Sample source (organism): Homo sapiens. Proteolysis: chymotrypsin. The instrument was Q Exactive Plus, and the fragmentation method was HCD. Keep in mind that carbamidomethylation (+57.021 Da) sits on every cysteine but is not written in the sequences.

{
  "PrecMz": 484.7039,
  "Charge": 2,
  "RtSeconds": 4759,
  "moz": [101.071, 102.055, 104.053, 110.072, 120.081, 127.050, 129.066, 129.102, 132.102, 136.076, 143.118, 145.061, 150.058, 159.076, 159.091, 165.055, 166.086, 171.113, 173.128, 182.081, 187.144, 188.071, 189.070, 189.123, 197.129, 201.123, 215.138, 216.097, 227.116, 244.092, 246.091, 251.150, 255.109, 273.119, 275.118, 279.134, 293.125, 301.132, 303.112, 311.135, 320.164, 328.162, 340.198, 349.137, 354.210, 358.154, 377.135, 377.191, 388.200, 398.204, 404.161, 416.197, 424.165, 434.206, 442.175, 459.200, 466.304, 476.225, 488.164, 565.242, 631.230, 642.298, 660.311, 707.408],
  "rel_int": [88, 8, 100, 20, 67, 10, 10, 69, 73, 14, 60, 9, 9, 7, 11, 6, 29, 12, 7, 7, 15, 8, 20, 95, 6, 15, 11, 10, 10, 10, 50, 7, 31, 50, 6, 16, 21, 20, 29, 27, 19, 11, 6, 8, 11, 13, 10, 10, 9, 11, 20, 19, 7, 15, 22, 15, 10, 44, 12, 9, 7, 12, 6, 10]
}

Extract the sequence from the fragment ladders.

The precursor has m/z 484.7039 and charge 2+, which gives a neutral mass of 967.393 Da.

y ladder, read from the C-terminal end, beginning with water plus a proton (19.018):
y1 132.102: +113.084 = L/I
y2 189.123: +57.021 = G
y3 320.164: +131.041 = M
y? 434.206: +114.042 = a mass that would fit N, or G + G
y? 565.242: +131.036 = M
MH+ - last y ion: 403.16 = an unassigned stretch

The b ions, taken from the N-terminus, build up from a proton (1.007):
b2 145.061: +144.054 = possibly G + S (order not shown)
b3 273.119: +128.058 = Q
b4 404.161: +131.042 = M

So far the sequence reads [144.054]QMM[114.042]MGL, with masses in place of the unread parts. L = Leu or Ile.

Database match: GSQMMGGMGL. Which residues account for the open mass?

144.054: GS, 144.053 by calculation
114.042: GG, 114.043 by calculation
Whole peptide: calculated 967.393 Da, measured 967.393.

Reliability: high
Fragment assignments:
132.102	y1
189.123	y2
320.164	y3
434.206	y5
565.242	y6
145.061	b2
273.119	b3
404.161	b4
171.113	y2-H2O
127.050	b2-H2O
255.109	b3-H2O
631.230	b7-H2O
246.091	internal MGG
303.112	internal GGMG
101.071	Q immonium
104.053	M immonium